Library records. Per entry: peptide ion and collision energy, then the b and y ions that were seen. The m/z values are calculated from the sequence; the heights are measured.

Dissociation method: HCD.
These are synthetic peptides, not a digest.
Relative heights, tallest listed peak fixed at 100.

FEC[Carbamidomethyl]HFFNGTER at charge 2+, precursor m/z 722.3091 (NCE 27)
175.119 10 y1
277.118 12 b2
304.162 2 y2
437.149 14 b3
462.231 9 y4
504.238 34 y8 2+
574.208 19 b4
576.274 16 y5
584.254 100 y9 2+
648.775 18 y10 2+
721.276 19 b5
723.342 50 y6
868.345 8 b6
870.410 63 y7
982.388 6 b7
1007.469 34 y8
1140.457 2 b9
1167.500 20 y9
1269.499 3 b10
1296.543 2 y10

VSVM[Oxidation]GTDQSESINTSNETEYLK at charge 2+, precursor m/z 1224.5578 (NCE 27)
147.113 11 y1
260.197 22 y2
423.260 26 y3
433.212 30 b4
552.303 22 y4
653.350 22 y5
706.308 15 b7
782.393 15 y6
834.366 19 b8
896.436 22 y7
983.468 41 y8
1050.441 22 b10
1081.973 22 y19 2+
1084.516 48 y9
1131.508 11 y20 2+
1175.024 11 y21 2+
1198.559 100 y10
1311.643 26 y11
1398.675 56 y12
1527.717 30 y13
1614.749 48 y14
1857.835 11 y16
1958.883 11 y17

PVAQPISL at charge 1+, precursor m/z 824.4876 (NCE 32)
197.128 44 b2
219.134 13 y2
268.166 57 b3
332.218 5 y3
396.224 100 b4
429.271 78 y4
493.277 21 b5
557.329 6 y5
606.361 15 b6
628.366 1 y6
693.393 7 b7

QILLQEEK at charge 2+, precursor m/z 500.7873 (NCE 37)
147.113 56 y1
242.150 49 b2
276.155 52 y2
323.674 2 y5 2+
355.234 24 b3
405.198 40 y3
533.257 58 y4
646.341 100 y5
759.425 83 y6
854.462 3 b7
872.509 5 y7

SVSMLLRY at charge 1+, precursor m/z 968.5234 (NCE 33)
187.108 27 b2
274.140 72 b3
338.182 21 y2
405.180 72 b4
451.266 19 y3
518.264 56 b5
631.348 16 b6
695.391 13 y5
787.449 100 b7

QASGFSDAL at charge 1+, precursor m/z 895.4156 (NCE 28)
200.103 76 b2
203.139 30 y2
287.135 30 b3
344.156 32 b4
405.198 41 y4
491.225 86 b5
552.266 41 y5
578.257 32 b6
609.288 22 y6
693.284 76 b7
696.320 97 y7
764.321 100 b8

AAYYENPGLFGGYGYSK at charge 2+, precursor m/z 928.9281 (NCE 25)
147.113 1 y1
234.145 6 y2
306.145 21 b3
397.208 3 y3
454.230 9 y4
469.208 7 b4
573.285 5 y11 2+
598.251 10 b5
617.293 3 y5
630.306 3 y12 2+
674.314 5 y6
712.294 12 b6
731.336 23 y7
776.359 5 y14 2+
809.346 2 b7
857.891 7 y15 2+
866.368 2 b8
878.404 26 y8
979.452 4 b9
991.488 5 y9
1048.510 11 y10
1126.520 4 b10
1145.563 100 y11
1259.605 33 y12
1388.648 18 y13
1551.711 8 y14

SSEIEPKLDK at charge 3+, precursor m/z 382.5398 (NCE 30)
147.113 38 y1
175.071 20 b2
262.140 19 y2
300.689 31 y5 2+
304.114 6 b3
375.224 26 y3
421.753 8 y7 2+
486.274 6 y8 2+
503.319 14 y4
529.790 7 y9 2+
600.372 100 y5
729.414 28 y6
842.498 15 y7

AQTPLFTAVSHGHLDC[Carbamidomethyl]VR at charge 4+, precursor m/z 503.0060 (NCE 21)
200.103 22 b2
301.151 8 b3
393.861 2 y10 3+
417.540 2 y11 3+
451.223 5 y12 3+
497.238 2 y8 2+
500.246 3 y13 3+
511.287 2 b5
537.940 2 y14 3+
540.754 8 y9 2+
570.291 54 y15 3+
577.304 1 b11 2+
590.288 11 y10 2+
603.974 100 y16 3+
625.807 11 y11 2+
658.356 1 b6
676.330 12 y12 2+
749.865 9 y13 2+
806.407 3 y14 2+

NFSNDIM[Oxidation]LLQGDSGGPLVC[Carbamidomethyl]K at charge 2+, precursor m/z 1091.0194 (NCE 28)
147.113 3 y1
262.119 21 b2
307.143 75 y2
349.151 8 b3
406.212 20 y3
463.194 2 b4
519.296 2 y4
578.221 22 b5
616.349 19 y5
673.370 10 y6
691.305 16 b6
730.392 15 y7
817.424 32 y8
838.340 14 b7
932.451 14 y9
951.424 15 b8
960.464 7 y18 2+
989.472 100 y10
1064.508 16 b9
1117.531 71 y11
1192.567 8 b10
1230.615 55 y12
1343.699 36 y13
1364.615 2 b12
1490.734 31 y14
1603.818 5 y15
1718.845 2 y16

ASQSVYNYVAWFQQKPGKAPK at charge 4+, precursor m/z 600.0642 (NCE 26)
147.113 2 y1
159.076 5 b2
244.166 4 y2
287.135 2 b3
315.203 2 y3
374.167 2 b4
438.915 3 y11 3+
462.594 4 y12 3+
473.235 3 b5
491.296 2 y9 2+
495.617 3 y13 3+
549.972 3 y14 3+
564.830 17 y10 2+
597.372 5 y6
636.299 1 b6
642.340 4 y16 3+
657.870 28 y11 2+
693.388 100 y12 2+
704.374 3 y18 3+
725.467 1 y7
742.922 29 y13 2+
747.060 1 y19 3+
750.342 8 b7
824.454 11 y14 2+
881.475 9 y15 2+
913.405 9 b8
963.007 5 y16 2+
981.584 1 y9

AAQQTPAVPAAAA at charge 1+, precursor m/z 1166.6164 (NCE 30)
143.081 9 b2
271.140 20 b3
399.199 15 b4
400.219 100 y5
499.287 14 y6
500.246 65 b5
667.377 37 y8
668.336 26 b7
767.405 59 b8
768.425 7 y9